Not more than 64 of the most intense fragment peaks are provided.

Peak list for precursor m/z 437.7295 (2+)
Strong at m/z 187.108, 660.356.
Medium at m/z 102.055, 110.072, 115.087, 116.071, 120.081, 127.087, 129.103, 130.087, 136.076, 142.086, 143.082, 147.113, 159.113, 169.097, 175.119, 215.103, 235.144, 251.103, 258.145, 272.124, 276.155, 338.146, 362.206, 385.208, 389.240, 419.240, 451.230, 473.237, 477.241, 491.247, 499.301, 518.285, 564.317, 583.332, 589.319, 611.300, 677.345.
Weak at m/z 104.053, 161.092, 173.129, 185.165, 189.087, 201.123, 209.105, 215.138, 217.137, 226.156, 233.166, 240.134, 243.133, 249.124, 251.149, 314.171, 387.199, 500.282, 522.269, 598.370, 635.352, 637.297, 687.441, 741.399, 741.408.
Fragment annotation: y1 (147.113); y2 (276.155); y3 (389.240); y4 (518.285); y5 (589.319); y6 (660.356); b2 (215.103); y1-H2O (129.103); y1-NH3 (130.087); y7-H2O (741.408); a2 (187.108); a3 (258.145); internal-AAE (272.124); internal-AEL (314.171); internal-AAEL (385.208); immonium E (102.055)
Proposed peptide: DVAAELEK (0.99)
Theoretical neutral mass: 873.4444 Da; Explained intensity: 48%; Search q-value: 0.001; Order not fixed by the main ion series: D1-V2

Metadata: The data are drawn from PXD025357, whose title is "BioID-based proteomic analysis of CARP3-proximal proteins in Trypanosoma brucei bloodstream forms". The analysed material came from Trypanosoma brucei. Experimental condition: material: cells; time: bloodstream form. The proteins underwent trypsin digestion. Spectra were acquired on Q Exactive. Note that fragments of known charge are reported as if singly charged.